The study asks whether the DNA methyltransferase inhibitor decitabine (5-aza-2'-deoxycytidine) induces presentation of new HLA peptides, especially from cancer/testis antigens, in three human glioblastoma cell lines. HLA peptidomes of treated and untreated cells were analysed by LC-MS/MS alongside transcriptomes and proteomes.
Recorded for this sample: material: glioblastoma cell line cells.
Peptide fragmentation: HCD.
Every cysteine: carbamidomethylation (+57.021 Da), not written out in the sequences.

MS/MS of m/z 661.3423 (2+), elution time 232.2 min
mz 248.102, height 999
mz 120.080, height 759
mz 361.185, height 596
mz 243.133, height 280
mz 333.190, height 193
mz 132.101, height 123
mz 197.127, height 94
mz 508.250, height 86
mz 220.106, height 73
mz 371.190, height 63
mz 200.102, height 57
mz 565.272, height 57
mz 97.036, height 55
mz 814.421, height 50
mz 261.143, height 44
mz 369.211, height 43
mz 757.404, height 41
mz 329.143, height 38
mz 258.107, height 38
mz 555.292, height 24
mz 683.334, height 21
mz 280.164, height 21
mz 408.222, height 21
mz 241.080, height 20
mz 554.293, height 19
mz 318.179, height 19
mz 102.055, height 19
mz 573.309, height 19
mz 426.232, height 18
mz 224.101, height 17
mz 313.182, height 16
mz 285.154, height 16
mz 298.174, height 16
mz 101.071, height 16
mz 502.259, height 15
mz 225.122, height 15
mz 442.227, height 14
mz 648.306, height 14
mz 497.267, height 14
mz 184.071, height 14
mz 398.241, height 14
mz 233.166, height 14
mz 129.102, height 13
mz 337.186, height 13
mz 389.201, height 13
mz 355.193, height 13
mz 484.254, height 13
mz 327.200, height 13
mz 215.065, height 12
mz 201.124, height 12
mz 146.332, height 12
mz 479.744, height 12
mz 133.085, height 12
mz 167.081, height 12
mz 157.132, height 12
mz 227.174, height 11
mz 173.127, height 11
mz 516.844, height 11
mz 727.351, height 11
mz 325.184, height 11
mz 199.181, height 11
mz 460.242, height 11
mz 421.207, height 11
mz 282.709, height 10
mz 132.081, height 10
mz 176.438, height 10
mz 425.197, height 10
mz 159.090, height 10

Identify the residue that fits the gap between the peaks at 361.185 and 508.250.
Difference 147.065, in line with phenylalanine (F) (residue mass 147.068).

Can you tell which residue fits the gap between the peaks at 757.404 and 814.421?
The residue matching the gap of 57.017 is glycine (G), residue mass 57.021.

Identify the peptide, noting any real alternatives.
[Carbamyl]-GFLFGPSLAQEL
Confidence in the match: 99%
Could also be: -

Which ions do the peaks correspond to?
248.102 (b2); 120.080 (imm F); 361.185 (b3); 243.133 (y2-H2O); 333.190 (a3); 132.101 (y1); 508.250 (b4); 220.106 (a2); 371.190 (y3-H2O); 200.102 (internal AQ); 565.272 (b5); 814.421 (y8); 261.143 (y2); 369.211 (internal PSLA); 757.404 (y7); 329.143 (internal AQE); 258.107 (internal QE); 280.164 (internal PSL-H2O); 318.179 (internal LFG); 102.055 (imm E); 298.174 (internal PSL); 101.071 (imm Q); 442.227 (y4-H2O); 497.267 (internal PSLAQ); 389.201 (y3); 355.193 (internal GPSL); 201.124 (internal SL); 173.127 (internal SL-CO); 460.242 (y4)